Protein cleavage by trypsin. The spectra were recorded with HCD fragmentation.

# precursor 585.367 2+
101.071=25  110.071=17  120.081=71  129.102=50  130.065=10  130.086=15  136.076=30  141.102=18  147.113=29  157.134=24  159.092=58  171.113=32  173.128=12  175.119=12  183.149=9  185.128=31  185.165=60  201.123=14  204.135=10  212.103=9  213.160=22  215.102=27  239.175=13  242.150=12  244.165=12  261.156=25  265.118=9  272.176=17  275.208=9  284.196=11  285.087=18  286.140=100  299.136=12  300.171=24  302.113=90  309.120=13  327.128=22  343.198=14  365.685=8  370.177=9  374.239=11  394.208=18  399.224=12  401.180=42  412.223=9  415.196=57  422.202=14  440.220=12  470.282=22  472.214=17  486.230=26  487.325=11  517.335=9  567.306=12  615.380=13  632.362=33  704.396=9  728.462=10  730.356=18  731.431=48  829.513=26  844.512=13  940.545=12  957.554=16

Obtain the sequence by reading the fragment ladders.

The precursor appears at m/z 585.367 with charge 2+; its neutral mass is 1168.719 Da.

y ions in order from the C-terminus, measured from water plus a proton (19.018):
y1 147.113: +128.095 = K
y2 261.156: +114.043 = N
y3 374.239: +113.083 = L/I
y4 487.325: +113.086 = L/I
y5 615.380: +128.055 = Q
y6 728.462: +113.082 = L/I
y7 829.513: +101.051 = T
End of the y ladder to MH+: 340.21 = an unassigned stretch

Sequence with mass gaps: [340.21 Da]TLQLLNK. I and L are not distinguished.

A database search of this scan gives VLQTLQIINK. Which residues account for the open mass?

VLQ accounts for the 340.21 gap (calc. 340.211).
The peptide's calculated mass is 1168.718 Da.

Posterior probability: 0.99
Annotation: 147.113 y1 | 261.156 y2 | 374.239 y3 | 487.325 y4 | 615.380 y5 | 728.462 y6 | 829.513 y7 | 213.160 b2 | 129.102 y1-H2O | 130.086 y1-NH3 | 940.545 y8-NH3 | 470.282 y8-H2O²⁺ | 185.165 a2 | 101.071 Imm-Q